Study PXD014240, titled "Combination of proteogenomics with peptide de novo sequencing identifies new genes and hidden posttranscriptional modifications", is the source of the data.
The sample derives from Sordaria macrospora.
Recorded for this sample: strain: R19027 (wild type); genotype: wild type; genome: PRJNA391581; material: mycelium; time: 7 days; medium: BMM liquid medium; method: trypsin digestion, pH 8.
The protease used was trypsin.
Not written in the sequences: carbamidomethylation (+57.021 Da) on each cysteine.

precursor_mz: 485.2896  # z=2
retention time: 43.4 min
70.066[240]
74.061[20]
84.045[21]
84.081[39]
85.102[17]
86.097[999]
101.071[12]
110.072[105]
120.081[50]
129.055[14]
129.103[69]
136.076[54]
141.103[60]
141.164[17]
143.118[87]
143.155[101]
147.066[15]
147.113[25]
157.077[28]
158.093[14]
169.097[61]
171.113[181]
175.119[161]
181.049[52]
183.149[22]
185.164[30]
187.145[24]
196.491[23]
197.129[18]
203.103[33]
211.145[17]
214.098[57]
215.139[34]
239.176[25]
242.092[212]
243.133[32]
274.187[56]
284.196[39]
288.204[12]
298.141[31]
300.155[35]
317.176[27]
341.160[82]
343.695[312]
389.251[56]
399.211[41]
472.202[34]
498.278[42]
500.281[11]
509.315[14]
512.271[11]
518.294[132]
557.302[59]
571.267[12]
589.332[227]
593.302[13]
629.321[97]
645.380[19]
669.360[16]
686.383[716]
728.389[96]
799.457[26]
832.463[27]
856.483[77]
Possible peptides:
#1 LGLPAETLR (0.99)
Modified residues: none
Elemental formula: C43H76N12O13
Mass error: -0.9 ppm
Explained intensity: 69%
Protein: Ubiquitin-like 1-activating enzyme E1A (spd1, A0A8S8ZGK6)
Species: Sordaria macrospora
Specificity: one end was not made by the enzyme
Order not fixed by the main ion series: none
Fragment annotation:
70.066[240] [immonium P]
74.061[20] [immonium T]
84.045[21] [immonium E-H2O]
84.081[39] [unassigned]
85.102[17] [unassigned]
86.097[999] [immonium L/I]
101.071[12] [unassigned]
110.072[105] [unassigned]
120.081[50] [unassigned]
129.055[14] [unassigned]
129.103[69] [unassigned]
136.076[54] [unassigned]
141.103[60] [int(PA-CO)]
141.164[17] [unassigned]
143.118[87] [a2]
143.155[101] [unassigned]
147.066[15] [unassigned]
147.113[25] [unassigned]
157.077[28] [unassigned]
158.093[14] [y1-NH3]
169.097[61] [int(PA)]
171.113[181] [b2]
175.119[161] [y1]
181.049[52] [unassigned]
183.149[22] [int(LP-CO)]
185.164[30] [unassigned]
187.145[24] [int(TL-CO)]
196.491[23] [unassigned]
197.129[18] [int(TL-H2O)]
203.103[33] [unassigned]
211.145[17] [int(LP)]
214.098[57] [unassigned]
215.139[34] [int(TL)]
239.176[25] [unassigned]
242.092[212] [unassigned]
243.133[32] [unassigned]
274.187[56] [unassigned]
284.196[39] [b3]
288.204[12] [y2]
298.141[31] [int(PAE)]
300.155[35] [unassigned]
317.176[27] [unassigned]
341.160[82] [unassigned]
343.695[312] [y6++]
389.251[56] [y3]
399.211[41] [unassigned]
472.202[34] [unassigned]
498.278[42] [unassigned]
500.281[11] [y4-H2O]
509.315[14] [unassigned]
512.271[11] [int(PAETL)]
518.294[132] [y4]
557.302[59] [unassigned]
571.267[12] [unassigned]
589.332[227] [y5]
593.302[13] [unassigned]
629.321[97] [unassigned]
645.380[19] [unassigned]
669.360[16] [y6-NH3]
686.383[716] [y6]
728.389[96] [unassigned]
799.457[26] [y7]
832.463[27] [unassigned]
856.483[77] [y8]